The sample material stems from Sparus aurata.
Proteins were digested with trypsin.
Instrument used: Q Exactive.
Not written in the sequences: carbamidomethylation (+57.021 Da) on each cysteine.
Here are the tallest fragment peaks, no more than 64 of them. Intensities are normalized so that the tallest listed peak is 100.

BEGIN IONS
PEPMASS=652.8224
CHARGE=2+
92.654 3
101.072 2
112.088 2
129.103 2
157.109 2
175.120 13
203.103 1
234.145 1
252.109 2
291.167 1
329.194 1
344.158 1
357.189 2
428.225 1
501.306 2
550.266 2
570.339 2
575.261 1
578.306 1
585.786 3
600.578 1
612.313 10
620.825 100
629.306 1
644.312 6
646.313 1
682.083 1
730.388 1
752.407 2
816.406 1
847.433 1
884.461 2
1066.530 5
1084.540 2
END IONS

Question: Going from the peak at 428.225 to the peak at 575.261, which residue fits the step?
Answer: The interval measures 147.036 and matches methionine (M) with oxidation, residue mass 147.035.

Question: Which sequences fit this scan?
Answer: RAEAM[Oxidation]LQQADR (99%)

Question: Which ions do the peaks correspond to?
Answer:
y1: 175.120
y6: 730.388
b3: 357.189
b4: 428.225
b5: 575.261
b7: 816.406
y1-H2O: 157.109
y3-NH3: 344.158
y8-CH4SO: 884.461
y10-CH4SO: 1084.540
b7-CH4SO: 752.407
b10-CH4SO: 1066.530
a3: 329.194
precursor-CH4SO²⁺: 620.825
precursor-NH3²⁺: 644.312
imm(Q): 101.072
imm(R-NH3): 112.088

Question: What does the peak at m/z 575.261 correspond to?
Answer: Assignment for m/z 575.261: b5, i.e. the first 5 residues (RAEAM), charge 1+.

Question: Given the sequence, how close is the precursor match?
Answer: 0.0 ppm, based on a calculated m/z of 652.8224.